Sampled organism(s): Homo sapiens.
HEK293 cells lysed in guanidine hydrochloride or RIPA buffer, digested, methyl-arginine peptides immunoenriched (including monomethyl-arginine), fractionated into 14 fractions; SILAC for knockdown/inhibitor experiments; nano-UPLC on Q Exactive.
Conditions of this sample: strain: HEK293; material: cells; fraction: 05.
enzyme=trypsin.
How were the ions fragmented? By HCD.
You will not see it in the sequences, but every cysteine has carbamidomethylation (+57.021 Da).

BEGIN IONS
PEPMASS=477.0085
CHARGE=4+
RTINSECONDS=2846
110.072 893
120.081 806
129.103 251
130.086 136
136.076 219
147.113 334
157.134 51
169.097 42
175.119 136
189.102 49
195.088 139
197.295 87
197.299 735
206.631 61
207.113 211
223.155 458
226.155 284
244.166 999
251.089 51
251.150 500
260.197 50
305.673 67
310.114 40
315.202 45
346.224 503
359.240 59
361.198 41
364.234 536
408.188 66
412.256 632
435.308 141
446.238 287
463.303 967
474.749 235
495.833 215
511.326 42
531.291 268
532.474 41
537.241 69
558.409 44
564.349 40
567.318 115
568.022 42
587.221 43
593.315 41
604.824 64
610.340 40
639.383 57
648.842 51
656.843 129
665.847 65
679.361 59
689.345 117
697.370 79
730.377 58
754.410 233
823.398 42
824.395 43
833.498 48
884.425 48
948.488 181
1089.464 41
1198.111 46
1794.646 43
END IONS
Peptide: HILVM(ox)SFIGHDQVPAPK
Confidence: 0.99
Modifications: oxidation on M5; Chemical formula: C87H137N23O23S; Protein match: Serine/threonine-protein kinase RIO3 (RIOK3, O14730); Position in protein: 355-371; Species: Homo sapiens; Order not shown by the fragments: H1-I2
Assignments:
immonium H: 110.072
immonium F: 120.081
y1-H2O: 129.103
y1-NH3: 130.086
y1: 147.113
internal PA: 169.097
internal GH: 195.088
y4++: 206.631
a2: 223.155
y2-H2O: 226.155
y2: 244.166
b2: 251.150
b5++: 305.673
internal GHD: 310.114
y3: 315.202
b3-H2O: 346.224
b3: 364.234
y4: 412.256
a4: 435.308
y8++: 446.238
b4: 463.303
y9++: 474.749
y5: 511.326
y10++: 531.291
y11++: 604.824
b5: 610.340
y6: 639.383
b6-H2O: 679.361
b6: 697.370
y7: 754.410
y9: 948.488